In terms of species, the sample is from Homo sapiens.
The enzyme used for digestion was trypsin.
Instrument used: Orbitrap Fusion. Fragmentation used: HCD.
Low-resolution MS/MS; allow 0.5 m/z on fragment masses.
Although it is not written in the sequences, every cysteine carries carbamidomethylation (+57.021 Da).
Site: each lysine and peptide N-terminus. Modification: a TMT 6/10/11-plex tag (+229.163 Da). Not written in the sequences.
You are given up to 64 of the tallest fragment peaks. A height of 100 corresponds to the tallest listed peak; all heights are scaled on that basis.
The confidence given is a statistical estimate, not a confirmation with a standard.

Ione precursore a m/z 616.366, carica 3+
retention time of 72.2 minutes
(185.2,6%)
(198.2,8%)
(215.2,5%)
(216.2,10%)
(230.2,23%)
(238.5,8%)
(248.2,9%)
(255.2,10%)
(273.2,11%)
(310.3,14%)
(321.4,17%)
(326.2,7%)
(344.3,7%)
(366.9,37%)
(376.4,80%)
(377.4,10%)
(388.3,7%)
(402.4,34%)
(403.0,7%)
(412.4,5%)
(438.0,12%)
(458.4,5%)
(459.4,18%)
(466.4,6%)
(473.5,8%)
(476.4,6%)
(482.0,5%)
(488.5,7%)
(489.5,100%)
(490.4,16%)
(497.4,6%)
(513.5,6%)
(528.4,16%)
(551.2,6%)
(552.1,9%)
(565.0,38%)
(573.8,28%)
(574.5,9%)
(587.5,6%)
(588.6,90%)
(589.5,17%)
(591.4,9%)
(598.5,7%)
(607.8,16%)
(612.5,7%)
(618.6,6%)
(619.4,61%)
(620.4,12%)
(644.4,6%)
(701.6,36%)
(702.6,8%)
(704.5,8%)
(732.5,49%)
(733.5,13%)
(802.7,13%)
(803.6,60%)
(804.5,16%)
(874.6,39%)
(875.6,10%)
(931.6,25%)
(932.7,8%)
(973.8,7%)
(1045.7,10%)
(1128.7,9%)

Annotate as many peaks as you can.
230.2 -> b(3)^2, 310.3 -> b(4)^2, 366.9 -> b(5)^2, 376.4 -> y(1), 377.4 -> y(1) iso1, 388.3 -> b(2), 438.0 -> b(7)^2, 459.4 -> b(3), 466.4 -> b(8)^2, 489.5 -> y(2), 490.4 -> y(2) iso1, 565.0 -> b(10)-H2O^2, 588.6 -> y(3), 589.5 -> y(3) iso1, 619.4 -> b(4), 620.4 -> b(4) iso1, 701.6 -> y(4), 702.6 -> y(4) iso1, 704.5 -> a(5), 732.5 -> b(5), 733.5 -> b(5) iso1, 802.7 -> y(5), 803.6 -> b(6), 804.5 -> b(6) iso1, 874.6 -> b(7), 875.6 -> b(7) iso1, 931.6 -> b(8), 932.7 -> b(8) iso1, 973.8 -> y(7), 1045.7 -> b(9)

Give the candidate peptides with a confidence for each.
SAACLAAGNTLVLK
Confidence: confident

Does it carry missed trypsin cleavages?
It has none.

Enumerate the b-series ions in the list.
b2, b3, b4, b5, b6, b7, b8 and b9.